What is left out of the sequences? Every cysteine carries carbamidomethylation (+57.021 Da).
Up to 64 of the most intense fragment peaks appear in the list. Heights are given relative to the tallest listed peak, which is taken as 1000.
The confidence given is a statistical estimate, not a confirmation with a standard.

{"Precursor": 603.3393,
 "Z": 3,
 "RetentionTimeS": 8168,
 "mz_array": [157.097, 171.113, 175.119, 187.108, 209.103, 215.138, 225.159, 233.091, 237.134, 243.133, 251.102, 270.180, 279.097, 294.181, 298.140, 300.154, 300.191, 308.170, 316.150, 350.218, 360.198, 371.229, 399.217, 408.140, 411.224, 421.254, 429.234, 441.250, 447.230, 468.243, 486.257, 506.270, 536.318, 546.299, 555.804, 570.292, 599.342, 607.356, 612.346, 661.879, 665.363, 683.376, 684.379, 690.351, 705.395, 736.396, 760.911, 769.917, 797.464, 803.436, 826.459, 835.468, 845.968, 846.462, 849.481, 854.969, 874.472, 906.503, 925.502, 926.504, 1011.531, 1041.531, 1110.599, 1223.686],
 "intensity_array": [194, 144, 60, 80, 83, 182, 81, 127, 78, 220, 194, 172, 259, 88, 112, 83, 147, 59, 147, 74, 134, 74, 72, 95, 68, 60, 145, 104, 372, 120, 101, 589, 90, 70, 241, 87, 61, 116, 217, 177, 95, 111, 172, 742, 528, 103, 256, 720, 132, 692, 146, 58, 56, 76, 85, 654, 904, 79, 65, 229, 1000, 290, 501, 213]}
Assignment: VGIESVIVHALSGVSGAGR
Confidence in the match: 0.99
Calculated mass: 1806.9952 Da | Share of listed intensity explained: 78% | Bond coverage: 15 of 18 | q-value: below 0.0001 | Protein match: N-acetyl-gamma-glutamyl-phosphate reductase (argC, O67724) | Protein positions: 168-186 | Neutral mass: 1806.996 Da
Annotation: b_2 157.097 | internal-GI 171.113 | y_1 175.119 | internal-SV 187.108 | internal-HA 209.103 | internal-IE-CO 215.138 | internal-VH 237.134 | internal-IE 243.133 | b_3 270.180 | internal-ESV-H2O 298.140 | internal-GIE 300.154 | internal-SVI 300.191 | internal-VHA 308.170 | internal-ESV 316.150 | internal-IVH 350.218 | y_4 360.198 | internal-IVHA 421.254 | internal-IESV 429.234 | y_5 447.230 | b_5-H2O 468.243 | b_5 486.257 | y_11²⁺ 506.270 | y_6 546.299 | y_12²⁺ 555.804 | y_13²⁺ 612.346 | y_14²⁺ 661.879 | y_8 690.351 | y_15²⁺ 705.395 | y_16-H2O²⁺ 760.911 | y_16²⁺ 769.917 | y_9 803.436 | y_17²⁺ 826.459 | y_18-H2O²⁺ 845.968 | y_18-NH3²⁺ 846.462 | y_18²⁺ 854.969 | y_10 874.472 | y_11 1011.531 | y_12 1110.599 | y_13 1223.686
Probably co-isolated: YDELLEFFK (2+, m/z 602.30): b_2 279.097 | y_2 294.181 | b_3 408.140 | y_3 441.250 | y_4 570.292 | y_5 683.376 | y_7 925.502

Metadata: Species: Aquifex aeolicus. Sample details: strain: VF5; material: cells; medium: SME mineral medium with thiosulfate under H2/CO2; time: late exponential phase; extract: total protein extract (5% SDS), S-Trap digestion. The sample was digested using trypsin. For these measurements the instrument was Q Exactive and fragmentation was done by HCD.